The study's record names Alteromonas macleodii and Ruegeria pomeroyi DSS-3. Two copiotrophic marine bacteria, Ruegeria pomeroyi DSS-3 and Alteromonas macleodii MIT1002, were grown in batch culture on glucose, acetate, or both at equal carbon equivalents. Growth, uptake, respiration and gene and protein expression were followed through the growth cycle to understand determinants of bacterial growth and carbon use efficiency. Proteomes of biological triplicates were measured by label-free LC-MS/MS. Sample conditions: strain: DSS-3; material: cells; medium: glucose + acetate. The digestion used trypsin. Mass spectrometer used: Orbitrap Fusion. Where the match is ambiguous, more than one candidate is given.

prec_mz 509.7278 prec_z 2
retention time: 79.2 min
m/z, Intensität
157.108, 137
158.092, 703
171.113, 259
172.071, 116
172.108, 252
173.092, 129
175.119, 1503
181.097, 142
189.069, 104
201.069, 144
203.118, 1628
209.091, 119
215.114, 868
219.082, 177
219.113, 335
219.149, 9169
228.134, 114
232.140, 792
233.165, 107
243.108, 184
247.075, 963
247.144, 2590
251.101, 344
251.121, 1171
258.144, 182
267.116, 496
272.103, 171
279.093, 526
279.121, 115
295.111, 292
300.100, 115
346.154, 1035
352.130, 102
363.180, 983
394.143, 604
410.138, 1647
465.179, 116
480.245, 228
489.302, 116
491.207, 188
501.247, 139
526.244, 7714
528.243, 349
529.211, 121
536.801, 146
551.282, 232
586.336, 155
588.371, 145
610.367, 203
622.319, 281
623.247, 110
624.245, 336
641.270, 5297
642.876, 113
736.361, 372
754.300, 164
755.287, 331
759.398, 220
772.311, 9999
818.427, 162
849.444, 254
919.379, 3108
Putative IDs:
#1 VFMDYMGR [99%]
Calculated monoisotopic mass: 1017.4412 Da | From protein: Pyruvate carboxylase (pyc, Q5LU87) | Position in protein: 983-990 | Species: Ruegeria pomeroyi | Neutral mass: 1017.441 Da | Order not fixed by the main ion series: none
Explained peaks: y1 (175.119), y2 (232.140), y3 (363.180), y4 (526.244), y5 (641.270), y6 (772.311), y7 (919.379), b2 (247.144), y1-H2O (157.108), y1-NH3 (158.092), y2-NH3 (215.114), y3-NH3 (346.154), y5-NH3 (624.245), y6-H2O (754.300), y6-NH3 (755.287), a2 (219.149), internal MG (189.069), internal MD (247.075), internal YM-CO (267.116), internal YM (295.111), internal YMG (352.130), internal FMD (394.143), internal MDY (410.138)